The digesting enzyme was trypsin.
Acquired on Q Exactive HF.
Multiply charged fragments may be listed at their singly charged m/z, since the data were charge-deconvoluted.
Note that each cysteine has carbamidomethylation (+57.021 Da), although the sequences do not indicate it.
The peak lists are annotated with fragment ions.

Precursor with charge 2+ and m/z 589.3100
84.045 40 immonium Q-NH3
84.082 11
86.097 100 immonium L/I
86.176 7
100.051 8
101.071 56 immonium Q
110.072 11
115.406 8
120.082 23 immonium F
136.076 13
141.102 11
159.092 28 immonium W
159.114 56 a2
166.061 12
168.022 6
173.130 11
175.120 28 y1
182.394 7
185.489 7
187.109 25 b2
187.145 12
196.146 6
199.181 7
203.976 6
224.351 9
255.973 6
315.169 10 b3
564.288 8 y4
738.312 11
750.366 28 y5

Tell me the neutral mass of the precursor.
That works out to 1176.605 Da: (m/z − 1.00728) × 2.

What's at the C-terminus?
Arginine, i.e. R.

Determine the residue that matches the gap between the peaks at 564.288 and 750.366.
Here the gap is 186.078, a match for tryptophan (W) with its residue mass of 186.079.

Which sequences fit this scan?
SVQIWFQNR (98%)

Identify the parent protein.
Homeobox domain-containing protein (SMACR_03124, A0A8S9A0M6), residues 121 to 129.